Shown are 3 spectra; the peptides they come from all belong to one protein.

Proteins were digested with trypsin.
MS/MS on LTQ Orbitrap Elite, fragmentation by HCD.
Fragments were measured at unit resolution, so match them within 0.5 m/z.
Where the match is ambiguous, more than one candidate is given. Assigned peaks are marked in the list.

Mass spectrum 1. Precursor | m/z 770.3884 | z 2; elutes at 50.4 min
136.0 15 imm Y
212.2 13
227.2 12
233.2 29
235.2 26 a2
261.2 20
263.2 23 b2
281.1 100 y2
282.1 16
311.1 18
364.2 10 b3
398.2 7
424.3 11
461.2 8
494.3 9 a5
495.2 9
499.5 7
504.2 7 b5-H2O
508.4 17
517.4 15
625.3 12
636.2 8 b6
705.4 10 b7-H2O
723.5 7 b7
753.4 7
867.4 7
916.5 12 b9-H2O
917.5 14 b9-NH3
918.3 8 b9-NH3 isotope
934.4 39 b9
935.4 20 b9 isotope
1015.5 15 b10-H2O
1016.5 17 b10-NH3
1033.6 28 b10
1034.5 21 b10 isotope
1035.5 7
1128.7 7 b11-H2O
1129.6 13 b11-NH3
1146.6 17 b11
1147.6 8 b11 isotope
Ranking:
1. VYTGTNSPNVLLFD (0.99)

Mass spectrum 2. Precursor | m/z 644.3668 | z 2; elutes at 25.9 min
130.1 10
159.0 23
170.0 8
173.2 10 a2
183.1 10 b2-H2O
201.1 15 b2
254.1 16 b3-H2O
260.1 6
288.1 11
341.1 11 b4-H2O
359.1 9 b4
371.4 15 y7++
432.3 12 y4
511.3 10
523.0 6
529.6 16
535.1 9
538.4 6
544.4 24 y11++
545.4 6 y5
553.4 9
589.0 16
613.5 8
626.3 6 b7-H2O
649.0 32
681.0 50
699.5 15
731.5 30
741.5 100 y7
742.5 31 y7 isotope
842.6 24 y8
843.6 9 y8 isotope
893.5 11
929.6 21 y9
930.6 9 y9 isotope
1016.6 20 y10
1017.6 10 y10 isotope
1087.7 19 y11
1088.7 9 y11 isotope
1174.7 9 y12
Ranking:
1. LSASSTPVIGTVR (0.99)

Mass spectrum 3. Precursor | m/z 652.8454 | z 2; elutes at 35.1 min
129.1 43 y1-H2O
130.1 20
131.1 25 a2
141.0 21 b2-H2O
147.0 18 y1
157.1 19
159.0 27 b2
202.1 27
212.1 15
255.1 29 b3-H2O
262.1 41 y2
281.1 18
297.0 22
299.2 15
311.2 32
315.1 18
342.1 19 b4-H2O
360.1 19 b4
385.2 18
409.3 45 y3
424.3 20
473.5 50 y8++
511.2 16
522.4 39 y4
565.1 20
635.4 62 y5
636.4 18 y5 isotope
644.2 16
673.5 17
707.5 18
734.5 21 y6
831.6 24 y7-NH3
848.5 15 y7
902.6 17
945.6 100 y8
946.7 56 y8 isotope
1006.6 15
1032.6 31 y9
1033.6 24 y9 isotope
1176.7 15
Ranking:
1. GTNSPNVLLFDK (0.99)

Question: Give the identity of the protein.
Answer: Uncharacterized protein (Ccel_0835, B8I8H9, Ruminiclostridium cellulolyticum).

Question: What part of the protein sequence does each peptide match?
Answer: LSASSTPVIGTVR (128-140), VYTGTNSPNVLLFD (172-185), GTNSPNVLLFDK (175-186).

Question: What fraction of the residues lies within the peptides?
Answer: 11% coverage, from 28 of 257 residues.